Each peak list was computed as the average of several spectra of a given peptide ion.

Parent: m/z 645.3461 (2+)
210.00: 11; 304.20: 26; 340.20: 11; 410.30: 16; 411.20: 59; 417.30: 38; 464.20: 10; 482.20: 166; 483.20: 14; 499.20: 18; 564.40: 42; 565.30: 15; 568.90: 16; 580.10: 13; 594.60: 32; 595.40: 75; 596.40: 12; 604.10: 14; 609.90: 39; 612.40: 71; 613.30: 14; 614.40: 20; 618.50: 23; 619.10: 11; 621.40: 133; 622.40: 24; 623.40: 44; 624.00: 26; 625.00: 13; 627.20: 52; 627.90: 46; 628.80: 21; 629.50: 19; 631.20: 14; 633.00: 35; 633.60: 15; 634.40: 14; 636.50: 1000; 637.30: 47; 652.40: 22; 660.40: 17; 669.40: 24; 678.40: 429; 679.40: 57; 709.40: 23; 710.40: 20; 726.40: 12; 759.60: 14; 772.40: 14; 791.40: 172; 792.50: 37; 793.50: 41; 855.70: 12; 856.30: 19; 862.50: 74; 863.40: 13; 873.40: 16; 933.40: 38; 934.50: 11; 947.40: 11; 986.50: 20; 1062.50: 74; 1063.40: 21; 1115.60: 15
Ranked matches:
  QVEAALGGFLER: 99%
Mods: none
Molecular formula: C57H92N16O18
Monoisotopic mass: 1288.6776 Da
Intensity explained: 76%
From protein: Acetyl-CoA carboxylase (cut6, P78820)
Species: Schizosaccharomyces pombe
Order not shown by the fragments: Q1-V2, E3-A4, E11-R12
What each peak is:
m/z 636.50: p-H2O²⁺
m/z 678.40: y6
m/z 791.40: y7
m/z 482.20: b5-NH3
m/z 621.40: y5
m/z 595.40: b6-NH3
m/z 862.50: y8
m/z 1062.50: y10
m/z 612.40: b6
m/z 411.20: b4-NH3
m/z 679.40: y6 13C
m/z 564.40: y4
m/z 417.30: y3
m/z 792.50: y7 13C
m/z 304.20: y2
m/z 622.40: y5 13C
m/z 669.40: b7
m/z 709.40: b8-NH3
m/z 652.40: b7-NH3
m/z 1063.40: y10 13C
m/z 565.30: y4 13C
m/z 613.30: b6 13C
m/z 483.20: b5-NH3 13C
m/z 863.40: y8 13C
m/z 596.40: b6-NH3 13C

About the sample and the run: Origin (species): Schizosaccharomyces pombe. The experiment used CID for fragmentation. Fragment m/z values are accurate only to about 0.5.